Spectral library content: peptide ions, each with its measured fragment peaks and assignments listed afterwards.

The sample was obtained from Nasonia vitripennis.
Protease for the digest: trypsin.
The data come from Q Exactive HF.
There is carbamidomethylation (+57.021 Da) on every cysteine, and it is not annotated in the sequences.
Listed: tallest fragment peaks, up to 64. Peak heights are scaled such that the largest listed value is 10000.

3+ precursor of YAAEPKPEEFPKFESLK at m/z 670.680
Masse 147.113 Int. 2273 y1
Masse 173.093 Int. 666 int. AE-CO
Masse 201.087 Int. 1742 int. AE
Masse 207.113 Int. 10000 a2
Masse 215.137 Int. 349
Masse 226.155 Int. 9004 int. PK
Masse 227.102 Int. 657 int. EP
Masse 235.107 Int. 8848 b2
Masse 260.196 Int. 388 y2
Masse 272.124 Int. 641 int. AAE
Masse 302.509 Int. 300
Masse 306.144 Int. 4065 b3
Masse 337.184 Int. 278
Masse 347.228 Int. 1142 y3
Masse 356.144 Int. 398 int. PEE
Masse 364.148 Int. 325 int. FES
Masse 407.193 Int. 972 a4
Masse 411.294 Int. 643
Masse 424.748 Int. 2444 y7++
Masse 429.250 Int. 276
Masse 435.187 Int. 1058 b4
Masse 476.270 Int. 282 y4
Masse 498.278 Int. 1100 y8++
Masse 503.212 Int. 711 int. PEEF
Masse 562.802 Int. 300 y9++
Masse 562.960 Int. 353
Masse 563.292 Int. 740
Masse 581.291 Int. 1171 int. PKPEE
Masse 592.978 Int. 384
Masse 616.326 Int. 773 y16+++
Masse 623.339 Int. 2045 y5
Masse 662.372 Int. 304
Masse 675.849 Int. 6519 y11++
Masse 702.377 Int. 1157 int. PKFESL
Masse 715.865 Int. 341
Masse 728.357 Int. 1771 int. PKPEEF
Masse 739.896 Int. 1105 y12++
Masse 751.438 Int. 1190 y6
Masse 779.415 Int. 389 y13-H2O++
Masse 781.378 Int. 282
Masse 788.424 Int. 6328 y13++
Masse 843.938 Int. 1746 y14-H2O++
Masse 848.483 Int. 4146 y7
Masse 858.443 Int. 1024
Masse 886.420 Int. 351 b8
Masse 888.461 Int. 2954 y15++
Masse 914.973 Int. 300 y16-H2O++
Masse 923.985 Int. 2354 y16++
Masse 995.541 Int. 1198
Masse 996.558 Int. 385
Masse 999.479 Int. 282
Masse 1004.472 Int. 291
Masse 1005.480 Int. 297
Masse 1015.471 Int. 1425 b9
Masse 1091.515 Int. 291
Masse 1124.588 Int. 822 y9
Masse 1162.548 Int. 1453 b10
Masse 1163.536 Int. 898
Masse 1204.587 Int. 400
Masse 1253.650 Int. 281 y10
Masse 1276.623 Int. 287
Masse 1332.673 Int. 403 y11-H2O
Masse 1350.694 Int. 7993 y11
Masse 1353.676 Int. 857
Assignment confidence: 0.99

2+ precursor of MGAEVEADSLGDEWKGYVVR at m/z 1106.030
Masse 175.119 Int. 4974 y1
Masse 258.110 Int. 2710 int. GAE
Masse 260.108 Int. 2173 b3
Masse 357.176 Int. 2143 int. GAEV
Masse 361.156 Int. 1296 a4
Masse 371.143 Int. 1372 b4-H2O
Masse 373.255 Int. 1741 y3
Masse 389.148 Int. 4860 b4
Masse 403.165 Int. 1952
Masse 460.228 Int. 1662
Masse 488.216 Int. 2660 b5
Masse 593.343 Int. 6027 y5
Masse 617.257 Int. 1946 b6
Masse 622.301 Int. 2296
Masse 639.330 Int. 1304
Masse 641.310 Int. 1333
Masse 688.284 Int. 2075 b7
Masse 692.371 Int. 1320
Masse 721.439 Int. 2618 y6
Masse 740.895 Int. 3162
Masse 741.401 Int. 3379
Masse 787.418 Int. 3402
Masse 803.320 Int. 2168 b8
Masse 822.933 Int. 1249
Masse 862.422 Int. 2219 y15++
Masse 879.435 Int. 1331
Masse 902.481 Int. 1276
Masse 907.526 Int. 3008 y7
Masse 908.515 Int. 1517
Masse 911.949 Int. 2256 y16++
Masse 912.463 Int. 2663
Masse 967.995 Int. 1570
Masse 976.484 Int. 1553 y17++
Masse 1003.467 Int. 1547 y18-NH3++
Masse 1014.526 Int. 1329
Masse 1036.558 Int. 4158 y8
Masse 1040.515 Int. 1448 y19++
Masse 1063.547 Int. 1379
Masse 1065.528 Int. 1428
Masse 1074.039 Int. 1661
Masse 1074.524 Int. 3673
Masse 1087.549 Int. 1417
Masse 1088.546 Int. 1553
Masse 1089.592 Int. 1309
Masse 1091.558 Int. 1303
Masse 1096.545 Int. 2292
Masse 1097.026 Int. 4278 p-H2O++
Masse 1098.560 Int. 1368
Masse 1128.558 Int. 1347
Masse 1151.590 Int. 2162 y9
Masse 1197.597 Int. 2175
Masse 1208.609 Int. 10000 y10
Masse 1321.692 Int. 3425 y11
Masse 1375.675 Int. 1316
Masse 1383.726 Int. 2140
Masse 1408.725 Int. 7643 y12
Masse 1480.781 Int. 9703
Masse 1497.716 Int. 4572
Masse 1523.751 Int. 5585 y13
Masse 1594.788 Int. 7061 y14
Masse 1673.895 Int. 4027
Masse 1723.829 Int. 7780 y15
Masse 1822.899 Int. 2063 y16
Masse 1823.870 Int. 1879
Assignment confidence: 0.90

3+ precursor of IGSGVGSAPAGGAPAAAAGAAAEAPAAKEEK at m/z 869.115
Masse 240.134 Int. 1813 b3-H2O
Masse 244.165 Int. 774
Masse 273.154 Int. 710
Masse 301.150 Int. 1798 int. GSGV
Masse 311.169 Int. 754 int. APAA
Masse 312.119 Int. 810
Masse 354.177 Int. 1895 int. PAGGA
Masse 368.232 Int. 709
Masse 383.157 Int. 1168
Masse 386.240 Int. 1196 a5
Masse 401.164 Int. 687
Masse 414.238 Int. 777 b5
Masse 425.213 Int. 559
Masse 486.293 Int. 1700
Masse 498.226 Int. 1061
Masse 522.268 Int. 1063 y10++
Masse 533.291 Int. 659 y4
Masse 540.275 Int. 1020 b7-H2O
Masse 571.233 Int. 545
Masse 575.795 Int. 1290
Masse 593.304 Int. 2152 y12++
Masse 601.329 Int. 599 a8
Masse 611.315 Int. 4098 b8-H2O
Masse 629.327 Int. 1214 b8
Masse 646.834 Int. 1391
Masse 664.344 Int. 934
Masse 682.349 Int. 933
Masse 710.859 Int. 1262
Masse 735.381 Int. 781
Masse 746.377 Int. 588
Masse 772.420 Int. 4092 y7
Masse 805.398 Int. 592
Masse 812.417 Int. 1801 y18++
Masse 837.404 Int. 555
Masse 843.456 Int. 2482 y8
Masse 851.403 Int. 726
Masse 860.919 Int. 618
Masse 861.430 Int. 716
Masse 863.443 Int. 700 p-NH3+++
Masse 904.956 Int. 1042 y21++
Masse 911.457 Int. 584 b12
Masse 940.475 Int. 631 y22++
Masse 964.481 Int. 632 b13-H2O
Masse 965.489 Int. 676 b13-H2O iso1
Masse 972.498 Int. 2181 y9
Masse 979.990 Int. 616 y23-H2O++
Masse 982.493 Int. 2721 b13
Masse 989.004 Int. 10000 y23++
Masse 1024.525 Int. 1553 y24++
Masse 1043.533 Int. 3296 y10
Masse 1092.549 Int. 583 b28-NH3++
Masse 1096.552 Int. 2279 y26++
Masse 1114.572 Int. 2909 y11
Masse 1149.557 Int. 989
Masse 1150.580 Int. 926 b15
Masse 1185.606 Int. 841 y12
Masse 1205.588 Int. 682
Masse 1236.600 Int. 945
Masse 1242.631 Int. 3217 y13
Masse 1313.671 Int. 1923 y14
Masse 1337.637 Int. 688
Masse 1384.704 Int. 1570 y15
Masse 1455.725 Int. 691 y16
Masse 1623.831 Int. 2290 y18
Assignment confidence: 0.99

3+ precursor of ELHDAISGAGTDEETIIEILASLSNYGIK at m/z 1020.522
Masse 215.138 Int. 848 a2
Masse 227.174 Int. 822 int. II
Masse 243.133 Int. 1998 b2
Masse 260.196 Int. 655 y2
Masse 317.217 Int. 1864 y3
Masse 356.216 Int. 1271 int. IIE
Masse 480.278 Int. 1401 y4
Masse 566.256 Int. 1331 b5
Masse 594.324 Int. 2917 y5
Masse 673.358 Int. 736
Masse 679.337 Int. 2852 b6
Masse 681.354 Int. 6895 y6
Masse 713.305 Int. 742 b14++
Masse 744.394 Int. 1219
Masse 745.820 Int. 1013
Masse 749.362 Int. 648
Masse 754.825 Int. 2747 b15-H2O++
Masse 763.831 Int. 1865 b15++
Masse 766.372 Int. 983 b7
Masse 794.440 Int. 3535 y7
Masse 802.356 Int. 1287
Masse 806.879 Int. 693
Masse 811.369 Int. 2937 b16-H2O++
Masse 815.431 Int. 874
Masse 820.373 Int. 2162 b16++
Masse 830.308 Int. 920
Masse 863.440 Int. 726
Masse 867.908 Int. 1031 b17-H2O++
Masse 876.403 Int. 906
Masse 876.909 Int. 1757 b17++
Masse 881.472 Int. 9131 y8
Masse 894.425 Int. 1777 b9
Masse 916.467 Int. 923
Masse 927.428 Int. 735
Masse 932.436 Int. 2080 b18-H2O++
Masse 935.483 Int. 665 y9-NH3
Masse 941.437 Int. 2659 b18++
Masse 952.506 Int. 10000 y9
Masse 989.475 Int. 886
Masse 997.973 Int. 969 b19++
Masse 1003.496 Int. 892
Masse 1004.514 Int. 858 y18++
Masse 1065.591 Int. 5645 y10
Masse 1118.540 Int. 1385
Masse 1119.542 Int. 1505
Masse 1148.601 Int. 792
Masse 1149.571 Int. 682
Masse 1167.531 Int. 911 b12
Masse 1178.673 Int. 2769 y11
Masse 1290.685 Int. 698 y12-NH3
Masse 1307.725 Int. 2986 y12
Masse 1308.701 Int. 1982
Masse 1342.711 Int. 737
Masse 1420.797 Int. 2332 y13
Masse 1425.611 Int. 1065 b14
Masse 1508.651 Int. 1519 b15-H2O
Masse 1509.632 Int. 1274
Masse 1526.646 Int. 1053 b15
Masse 1621.709 Int. 916 b16-H2O
Masse 1639.745 Int. 1794 b16
Masse 1640.725 Int. 1543
Masse 1752.809 Int. 891 b17
Masse 1881.858 Int. 861 b18
Masse 1882.832 Int. 812
Assignment confidence: 0.99

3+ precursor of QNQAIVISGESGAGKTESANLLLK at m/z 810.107
Masse 185.165 Int. 675 int. IV-CO
Masse 198.087 Int. 934
Masse 213.160 Int. 713 int. IV
Masse 225.098 Int. 1106 b2-H2O
Masse 226.082 Int. 2286 b2-NH3
Masse 243.108 Int. 2981 b2
Masse 260.196 Int. 2233 y2
Masse 284.123 Int. 632
Masse 313.186 Int. 590 int. QAI
Masse 314.146 Int. 718 int. NQA
Masse 337.115 Int. 793
Masse 353.156 Int. 857 b3-H2O
Masse 354.140 Int. 7593 b3-NH3
Masse 371.166 Int. 1910 b3
Masse 373.281 Int. 1171 y3
Masse 380.156 Int. 816
Masse 408.150 Int. 1411
Masse 424.193 Int. 1110 b4-H2O
Masse 425.177 Int. 8149 b4-NH3
Masse 431.192 Int. 669
Masse 442.203 Int. 1941 b4
Masse 510.267 Int. 686
Masse 521.236 Int. 739
Masse 537.276 Int. 1194 b5-H2O
Masse 538.262 Int. 2781 b5-NH3
Masse 544.278 Int. 517
Masse 555.288 Int. 777 b5
Masse 636.349 Int. 1301 b6-H2O
Masse 637.333 Int. 1283 b6-NH3
Masse 694.895 Int. 1010 y14++
Masse 695.398 Int. 1122 y14++ iso1
Masse 698.353 Int. 2688
Masse 701.846 Int. 537
Masse 749.429 Int. 925 b7-H2O
Masse 750.418 Int. 718 b7-NH3
Masse 751.380 Int. 738
Masse 758.490 Int. 768
Masse 781.394 Int. 1821
Masse 787.922 Int. 1658 y16++
Masse 798.431 Int. 823
Masse 804.101 Int. 4150 p-H2O+++
Masse 831.439 Int. 5591 y17++
Masse 852.434 Int. 1632
Masse 887.526 Int. 844 y8
Masse 887.979 Int. 6953 y18++
Masse 928.507 Int. 556 y19-H2O++
Masse 929.006 Int. 780 y19-NH3++
Masse 937.516 Int. 10000 y19++
Masse 965.516 Int. 577
Masse 988.564 Int. 2441 y9
Masse 994.056 Int. 4976 y20++
Masse 1029.575 Int. 3044 y21++
Masse 1085.101 Int. 849 y22-NH3++
Masse 1093.613 Int. 1467 y22++
Masse 1094.101 Int. 1479
Masse 1112.573 Int. 515
Masse 1116.652 Int. 596 y10
Masse 1173.686 Int. 1863 y11
Masse 1301.744 Int. 766 y13
Masse 1388.778 Int. 856 y14
Masse 1395.705 Int. 710
Masse 1402.675 Int. 543
Masse 1575.844 Int. 659
Masse 1661.868 Int. 1440 y17
Assignment confidence: 0.99